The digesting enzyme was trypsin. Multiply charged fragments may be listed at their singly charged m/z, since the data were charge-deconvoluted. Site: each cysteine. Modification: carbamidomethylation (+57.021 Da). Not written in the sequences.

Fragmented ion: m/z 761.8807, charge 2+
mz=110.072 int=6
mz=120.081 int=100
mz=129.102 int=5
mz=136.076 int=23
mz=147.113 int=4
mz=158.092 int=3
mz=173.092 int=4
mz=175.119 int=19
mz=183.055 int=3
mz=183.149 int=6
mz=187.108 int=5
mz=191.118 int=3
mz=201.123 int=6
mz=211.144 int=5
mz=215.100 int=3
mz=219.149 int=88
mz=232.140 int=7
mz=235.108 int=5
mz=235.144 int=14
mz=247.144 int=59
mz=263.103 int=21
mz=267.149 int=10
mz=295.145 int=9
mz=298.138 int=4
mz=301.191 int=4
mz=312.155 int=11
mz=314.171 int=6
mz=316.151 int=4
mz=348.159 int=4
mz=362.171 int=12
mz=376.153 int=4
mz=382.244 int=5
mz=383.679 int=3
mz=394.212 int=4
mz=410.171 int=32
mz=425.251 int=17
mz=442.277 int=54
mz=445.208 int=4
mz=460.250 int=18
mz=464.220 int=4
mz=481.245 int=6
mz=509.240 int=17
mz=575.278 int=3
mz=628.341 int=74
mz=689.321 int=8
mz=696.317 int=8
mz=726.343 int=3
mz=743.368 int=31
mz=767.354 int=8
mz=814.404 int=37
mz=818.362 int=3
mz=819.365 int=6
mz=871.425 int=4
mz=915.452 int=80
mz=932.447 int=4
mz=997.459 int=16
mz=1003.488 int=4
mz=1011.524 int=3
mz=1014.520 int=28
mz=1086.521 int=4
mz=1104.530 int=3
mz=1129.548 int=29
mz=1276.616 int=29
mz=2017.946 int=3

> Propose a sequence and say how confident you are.
VFFDVTADGEPLGR, 99%

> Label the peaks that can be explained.
y1 = 175.119, y2 = 232.140, y4 = 442.277, y6 = 628.341, y7 = 743.368, y8 = 814.404, y9 = 915.452, y10 = 1014.520, y11 = 1129.548, y12 = 1276.616, b2 = 247.144, b3 = 394.212, b4 = 509.240, y1-NH3 = 158.092, y4-NH3 = 425.251, y7-NH3 = 726.343, a2 = 219.149, a4 = 481.245, int. TA = 173.092, int. PL-CO = 183.149, int. VT = 201.123, int. PL = 211.144, int. FD-CO = 235.108, int. FD = 263.103, int. FF-CO = 267.149, int. FF = 295.145, int. DVT-H2O = 298.138, int. DVT = 316.151, int. FDV = 362.171, int. FFD = 410.171, immonium F = 120.081

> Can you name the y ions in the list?
y1, y2, y4, y6, y7, y8, y9, y10, y11 and y12.

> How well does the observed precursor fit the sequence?
Calculation gives m/z 761.8805, hence an error of +0.3 ppm.

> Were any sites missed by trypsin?
No.

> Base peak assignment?
At m/z 120.081: immonium F, corresponding to the immonium ion of phenylalanine.